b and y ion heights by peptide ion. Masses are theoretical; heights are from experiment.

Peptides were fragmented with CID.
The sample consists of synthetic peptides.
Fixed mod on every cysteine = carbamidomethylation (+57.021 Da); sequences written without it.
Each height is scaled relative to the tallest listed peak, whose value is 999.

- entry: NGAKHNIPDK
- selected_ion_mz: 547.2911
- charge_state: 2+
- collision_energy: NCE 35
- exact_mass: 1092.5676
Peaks
1. 172.072   22 "b2"
2. 243.109   80 "b3"
3. 254.635   31 "b5 2+"
4. 262.140   60 "y2"
5. 293.663   8 "y5 2+"
6. 359.193   999 "y3"
7. 362.193   45 "y6 2+"
8. 368.198   41 "b7 2+"
9. 371.204   66 "b4"
10. 426.240   67 "y7 2+"
11. 472.277   665 "y4"
12. 474.238   239 "b9 2+"
13. 490.270   368 "y9 2+"
14. 508.263   131 "b5"
15. 586.320   96 "y5"
16. 622.306   102 "b6"
17. 723.378   257 "y6"
18. 735.390   792 "b7"
19. 832.442   60 "b8"
20. 851.473   114 "y7"
21. 922.510   32 "y8"
22. 947.469   200 "b9"
23. 979.532   4 "y9"

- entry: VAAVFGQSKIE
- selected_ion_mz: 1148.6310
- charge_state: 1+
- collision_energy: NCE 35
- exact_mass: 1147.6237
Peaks
1. 341.218   6 "b4"
2. 389.239   20 "y3"
3. 476.271   28 "y4"
4. 488.287   23 "b5"
5. 545.308   16 "b6"
6. 604.330   13 "y5"
7. 661.352   115 "y6"
8. 673.367   67 "b7"
9. 760.399   93 "b8"
10. 808.420   100 "y7"
11. 888.494   184 "b9"
12. 907.488   45 "y8"
13. 978.525   77 "y9"
14. 1001.578   999 "b10"
15. 1049.563   13 "y10"

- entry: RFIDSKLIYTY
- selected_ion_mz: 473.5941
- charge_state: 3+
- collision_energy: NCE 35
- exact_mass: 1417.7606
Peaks
1. 182.081   151 "y1"
2. 209.134   2 "b3 2+"
3. 283.129   56 "y2"
4. 304.177   4 "b2"
5. 310.164   11 "b5 2+"
6. 374.211   21 "b6 2+"
7. 417.261   56 "b3"
8. 430.753   30 "b7 2+"
9. 444.247   15 "y7 2+"
10. 446.192   209 "y3"
11. 487.295   419 "b8 2+"
12. 532.288   162 "b4"
13. 558.303   4 "y9 2+"
14. 559.276   16 "y4"
15. 568.827   126 "b9 2+"
16. 619.320   999 "b5"
17. 619.351   999 "b10 2+"
18. 672.360   9 "y5"
19. 747.415   11 "b6"
20. 800.455   3 "y6"
21. 860.499   3 "b7"
22. 887.487   1 "y7"
23. 1136.646   1 "b9"

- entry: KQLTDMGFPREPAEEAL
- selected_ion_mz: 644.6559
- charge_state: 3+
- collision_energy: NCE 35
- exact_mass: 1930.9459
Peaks
1. 203.139   19 "y2"
2. 236.150   1 "b4 2+"
3. 257.161   1 "b2"
4. 332.182   18 "y3"
5. 359.184   4 "b6 2+"
6. 370.245   5 "b3"
7. 461.224   50 "y4"
8. 461.229   50 "b8 2+"
9. 471.293   7 "b4"
10. 506.259   43 "y9 2+"
11. 509.755   6 "b9 2+"
12. 532.261   18 "y5"
13. 579.793   100 "y10 2+"
14. 586.320   20 "b5"
15. 587.805   48 "b10 2+"
16. 608.304   28 "y11 2+"
17. 629.314   37 "y6"
18. 652.327   48 "b11 2+"
19. 673.824   6 "y12 2+"
20. 700.853   4 "b12 2+"
21. 717.360   7 "b6"
22. 731.338   4 "y13 2+"
23. 736.372   72 "b13 2+"
24. 758.357   8 "y7"
25. 774.381   10 "b7"
26. 781.861   7 "y14 2+"
27. 800.893   189 "b14 2+"
28. 865.414   779 "b15 2+"
29. 900.933   999 "b16 2+"
30. 914.458   6 "y8"
31. 921.450   27 "b8"
32. 1011.511   24 "y9"
33. 1018.503   2 "b9"
34. 1158.579   4 "y10"
35. 1174.604   1 "b10"
36. 1215.600   1 "y11"

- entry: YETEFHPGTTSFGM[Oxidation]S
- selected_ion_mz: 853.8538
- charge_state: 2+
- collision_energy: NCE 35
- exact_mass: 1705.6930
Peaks
1. 253.085   30 "y2"
2. 293.113   110 "b2"
3. 310.107   111 "y3"
4. 394.161   82 "b3"
5. 457.175   137 "y4"
6. 481.206   5 "b8 2+"
7. 519.221   2 "y10 2+"
8. 523.203   72 "b4"
9. 544.207   130 "y5"
10. 582.254   9 "b10 2+"
11. 592.756   37 "y11 2+"
12. 645.255   137 "y6"
13. 657.277   29 "y12 2+"
14. 670.272   86 "b5"
15. 707.801   744 "y13 2+"
16. 727.815   180 "b13 2+"
17. 746.303   50 "y7"
18. 772.322   59 "y14 2+"
19. 801.332   999 "b14 2+"
20. 803.324   111 "y8"
21. 807.331   904 "b6"
22. 900.377   977 "y9"
23. 904.384   26 "b7"
24. 961.405   51 "b8"
25. 1037.436   421 "y10"
26. 1062.453   182 "b9"
27. 1163.500   219 "b10"
28. 1184.504   348 "y11"
29. 1250.532   266 "b11"
30. 1313.547   189 "y12"
31. 1397.601   488 "b12"
32. 1414.594   217 "y13"
33. 1454.622   198 "b13"
34. 1543.637   1 "y14"

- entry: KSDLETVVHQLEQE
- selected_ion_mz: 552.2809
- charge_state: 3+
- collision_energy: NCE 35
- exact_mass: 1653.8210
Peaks
1. 166.084   1 "b3 2+"
2. 216.134   1 "b2"
3. 276.119   125 "y2"
4. 287.148   2 "b5 2+"
5. 331.161   1 "b3"
6. 337.671   7 "b6 2+"
7. 387.206   73 "b7 2+"
8. 392.185   1 "y6 2+"
9. 405.162   42 "y3"
10. 436.740   25 "b8 2+"
11. 441.719   5 "y7 2+"
12. 444.245   4 "b4"
13. 491.254   12 "y8 2+"
14. 505.269   39 "b9 2+"
15. 518.246   5 "y4"
16. 569.299   34 "b10 2+"
17. 573.288   15 "b5"
18. 606.299   1 "y10 2+"
19. 625.841   478 "b11 2+"
20. 646.304   6 "y5"
21. 662.841   1 "y11 2+"
22. 674.336   27 "b6"
23. 690.362   999 "b12 2+"
24. 720.354   3 "y12 2+"
25. 754.391   888 "b13 2+"
26. 763.870   11 "y13 2+"
27. 773.404   26 "b7"
28. 783.363   8 "y6"
29. 872.472   6 "b8"
30. 882.432   7 "y7"
31. 981.500   1 "y8"
32. 1009.531   2 "b9"
33. 1082.548   1 "y9"
34. 1137.590   1 "b10"
35. 1250.674   1 "b11"
36. 1379.717   1 "b12"

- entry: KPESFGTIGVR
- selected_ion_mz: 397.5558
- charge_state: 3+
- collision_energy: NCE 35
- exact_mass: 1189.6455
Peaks
1. 166.108   2 "y3 2+"
2. 175.119   18 "y1"
3. 178.102   1 "b3 2+"
4. 222.650   110 "y4 2+"
5. 226.155   17 "b2"
6. 273.174   32 "y5 2+"
7. 274.187   64 "y2"
8. 295.153   6 "b5 2+"
9. 301.685   25 "y6 2+"
10. 323.663   16 "b6 2+"
11. 331.209   999 "y3"
12. 355.198   12 "b3"
13. 374.187   127 "b7 2+"
14. 375.219   49 "y7 2+"
15. 430.729   344 "b8 2+"
16. 442.230   22 "b4"
17. 444.293   121 "y4"
18. 459.240   46 "b9 2+"
19. 508.774   13 "b10 2+"
20. 545.341   13 "y5"
21. 589.298   39 "b5"
22. 602.362   5 "y6"
23. 646.320   36 "b6"
24. 747.367   90 "b7"
25. 749.430   5 "y7"
26. 860.451   1 "b8"
27. 917.473   1 "b9"

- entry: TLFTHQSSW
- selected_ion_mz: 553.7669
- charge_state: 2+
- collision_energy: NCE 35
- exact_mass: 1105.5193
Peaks
1. 205.097   262 "y1"
2. 215.139   268 "b2"
3. 292.129   211 "y2"
4. 362.207   53 "b3"
5. 364.690   1 "b6 2+"
6. 373.167   5 "y6 2+"
7. 379.161   29 "y3"
8. 408.206   12 "b7 2+"
9. 446.701   352 "y7 2+"
10. 451.722   49 "b8 2+"
11. 463.255   31 "b4"
12. 503.243   34 "y8 2+"
13. 507.220   52 "y4"
14. 600.314   40 "b5"
15. 644.279   67 "y5"
16. 728.373   75 "b6"
17. 745.326   165 "y6"
18. 815.405   271 "b7"
19. 892.395   999 "y7"
20. 902.437   593 "b8"
21. 1005.479   5 "y8"

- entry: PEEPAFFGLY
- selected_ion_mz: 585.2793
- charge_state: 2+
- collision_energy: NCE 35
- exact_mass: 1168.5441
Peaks
1. 182.081   100 "y1"
2. 227.103   11 "b2"
3. 295.165   56 "y2"
4. 352.187   82 "y3"
5. 356.145   79 "b3"
6. 453.198   6 "b4"
7. 499.255   830 "y4"
8. 524.235   52 "b5"
9. 646.324   48 "y5"
10. 671.304   999 "b6"
11. 717.361   3 "y6"
12. 814.413   77 "y7"
13. 818.372   176 "b7"
14. 875.393   239 "b8"
15. 943.456   2 "y8"
16. 988.477   381 "b9"

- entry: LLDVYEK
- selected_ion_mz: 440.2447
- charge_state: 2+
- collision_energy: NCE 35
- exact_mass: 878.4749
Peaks
1. 147.113   13 "y1"
2. 227.175   236 "b2"
3. 276.155   12 "y2"
4. 327.161   17 "y5 2+"
5. 342.202   57 "b3"
6. 383.703   9 "y6 2+"
7. 538.287   64 "y4"
8. 604.334   10 "b5"
9. 653.314   999 "y5"
10. 733.377   19 "b6"
11. 766.398   77 "y6"